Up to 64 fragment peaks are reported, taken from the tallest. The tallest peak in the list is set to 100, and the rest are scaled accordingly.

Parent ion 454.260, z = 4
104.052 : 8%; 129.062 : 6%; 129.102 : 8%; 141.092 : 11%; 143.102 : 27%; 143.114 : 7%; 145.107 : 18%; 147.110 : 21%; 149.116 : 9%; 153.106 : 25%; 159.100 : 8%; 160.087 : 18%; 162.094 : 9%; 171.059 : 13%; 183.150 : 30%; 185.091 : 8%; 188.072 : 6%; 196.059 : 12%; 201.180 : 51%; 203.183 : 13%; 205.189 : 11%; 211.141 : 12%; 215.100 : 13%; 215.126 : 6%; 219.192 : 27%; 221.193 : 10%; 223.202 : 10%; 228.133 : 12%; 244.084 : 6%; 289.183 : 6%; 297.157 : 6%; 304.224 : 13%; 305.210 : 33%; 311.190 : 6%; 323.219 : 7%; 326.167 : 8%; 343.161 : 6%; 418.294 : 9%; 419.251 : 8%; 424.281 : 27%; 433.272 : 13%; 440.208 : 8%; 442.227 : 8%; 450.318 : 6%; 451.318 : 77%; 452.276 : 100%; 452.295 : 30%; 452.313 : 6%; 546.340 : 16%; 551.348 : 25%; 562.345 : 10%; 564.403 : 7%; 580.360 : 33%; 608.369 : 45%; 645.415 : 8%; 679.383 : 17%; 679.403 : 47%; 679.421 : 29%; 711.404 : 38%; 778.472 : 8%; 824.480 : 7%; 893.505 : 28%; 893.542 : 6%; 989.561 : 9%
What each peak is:
- y1, 451.318
- y2, 580.360
- y3, 711.404
- y4, 824.480
- b1, 452.276
- b2, 551.348
- b3, 608.369
- b4, 679.403
- b5, 778.472
- b6, 893.505
- y2-H2O, 562.345
- a1, 424.281
- internal VGA, 228.133
- internal GAVD, 343.161
- immonium M, 104.052
- whole tag, 305.210
Peptide: [iTRAQ8plex]-FVGAVDPIMEK[iTRAQ8plex]
ID confidence: confident
Other possibilities: nothing close
Modifications: an iTRAQ 8-plex tag on the N-terminus and an iTRAQ 8-plex tag on K11
Chemical formula: C69[13C]14H136N18[15N]2O22S
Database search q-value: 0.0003
Species: Mus musculus
Measured neutral mass: 1813.011 Da
Residues the ladder does not order: none

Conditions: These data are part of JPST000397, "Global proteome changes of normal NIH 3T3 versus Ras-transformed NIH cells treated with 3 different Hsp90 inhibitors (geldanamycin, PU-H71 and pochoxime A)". The sample derives from Mus musculus. Sample conditions: material: cultured fibroblast cells; time: 24 h treatment; medium: DMEM with 10% fetal bovine serum; mixed in run: normal NIH-3T3 and Ras-transformed NIH-3T3 cells treated with vehicle (DMSO), geldanamycin, PU-H71 or pochoxime A. Proteins were subjected to digestion with trypsin. Instrument of acquisition: TripleTOF 5600.